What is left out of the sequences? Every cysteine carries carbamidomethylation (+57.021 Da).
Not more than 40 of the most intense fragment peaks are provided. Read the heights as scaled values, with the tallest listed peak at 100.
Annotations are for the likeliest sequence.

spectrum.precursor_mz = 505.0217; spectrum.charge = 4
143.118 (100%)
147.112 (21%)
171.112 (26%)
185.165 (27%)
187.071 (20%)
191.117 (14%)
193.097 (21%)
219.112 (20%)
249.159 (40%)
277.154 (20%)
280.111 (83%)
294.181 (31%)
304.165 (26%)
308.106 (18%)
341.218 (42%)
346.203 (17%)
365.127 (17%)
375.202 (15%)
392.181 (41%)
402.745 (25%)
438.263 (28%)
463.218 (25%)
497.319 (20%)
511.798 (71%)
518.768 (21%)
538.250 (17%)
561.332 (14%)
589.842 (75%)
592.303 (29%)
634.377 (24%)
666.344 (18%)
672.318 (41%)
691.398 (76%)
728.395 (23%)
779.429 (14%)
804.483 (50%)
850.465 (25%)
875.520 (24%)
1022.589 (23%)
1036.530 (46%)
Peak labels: -
Candidate: unidentified

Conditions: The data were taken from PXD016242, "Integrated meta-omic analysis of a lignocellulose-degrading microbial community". Sample details: organism: SEM1b microbial consortium (Ruminiclostridium thermocellum, Coprothermobacter proteolyticus, Methanothermobacter thermautotrophicus and others); material: cells from culture; medium: spruce cellulose medium; time: 13 h. The enzyme used for digestion was trypsin. Recorded with HCD fragmentation (instrument: Q Exactive).